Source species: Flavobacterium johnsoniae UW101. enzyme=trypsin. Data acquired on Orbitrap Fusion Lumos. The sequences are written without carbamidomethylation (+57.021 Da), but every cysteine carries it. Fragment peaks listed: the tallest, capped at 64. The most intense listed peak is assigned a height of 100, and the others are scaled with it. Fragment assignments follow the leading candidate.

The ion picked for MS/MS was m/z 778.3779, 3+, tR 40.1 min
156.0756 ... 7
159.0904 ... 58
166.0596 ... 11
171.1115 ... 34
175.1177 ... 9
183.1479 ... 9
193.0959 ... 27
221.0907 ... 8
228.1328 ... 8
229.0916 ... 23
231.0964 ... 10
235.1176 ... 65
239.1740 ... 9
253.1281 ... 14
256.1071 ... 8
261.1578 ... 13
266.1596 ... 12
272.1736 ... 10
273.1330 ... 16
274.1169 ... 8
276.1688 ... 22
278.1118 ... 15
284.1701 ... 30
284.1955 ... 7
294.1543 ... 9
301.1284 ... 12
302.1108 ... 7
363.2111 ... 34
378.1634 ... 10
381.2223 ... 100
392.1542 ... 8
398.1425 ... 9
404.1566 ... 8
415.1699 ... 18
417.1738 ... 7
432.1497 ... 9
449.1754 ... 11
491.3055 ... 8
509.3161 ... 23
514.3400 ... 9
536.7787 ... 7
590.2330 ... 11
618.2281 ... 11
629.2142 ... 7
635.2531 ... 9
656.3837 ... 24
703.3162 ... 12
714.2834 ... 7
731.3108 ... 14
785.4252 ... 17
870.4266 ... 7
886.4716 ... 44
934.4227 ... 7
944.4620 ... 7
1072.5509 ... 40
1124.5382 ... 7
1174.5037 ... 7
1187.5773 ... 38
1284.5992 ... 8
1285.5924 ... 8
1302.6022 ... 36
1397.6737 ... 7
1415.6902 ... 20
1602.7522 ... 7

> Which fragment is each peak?
W immonium at 159.0904, b2 at 171.1115, int. GY-CO at 193.0959, int. GY at 221.0907, int. NN at 229.0916, int. TE at 231.0964, int. PH at 235.1176, y2-H2O at 266.1596, int. NW-CO at 273.1330, int. N(deam)W-CO at 274.1169, int. FK at 276.1688, int. YN at 278.1118, y2 at 284.1701, b3 at 284.1955, int. NW at 301.1284, int. N(deam)W at 302.1108, y3-H2O at 363.2111, int. TEF at 378.1634, y3 at 381.2223, int. YNN at 392.1542, int. NNW at 415.1699, int. WTE at 417.1738, int. GYNN at 449.1754, y4-H2O at 491.3055, y4 at 509.3161, y8²⁺ at 536.7787, y5 at 656.3837, y6 at 785.4252, y7 at 886.4716, y8 at 1072.5509, y9 at 1187.5773, y10-H2O at 1284.5992, y10-H2O 13C at 1285.5924, y10 at 1302.6022, y11-H2O at 1397.6737, y11 at 1415.6902

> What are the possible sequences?
1) GIIGYNNWLDN(deam)WTEFKPHK | 99%

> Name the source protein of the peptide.
T9SS C-terminal target domain-containing protein (Fjoh_3194, A5FF07), residues 24 to 42.

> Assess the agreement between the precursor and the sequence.
Error -6.8 ppm vs. calculated m/z 778.3832.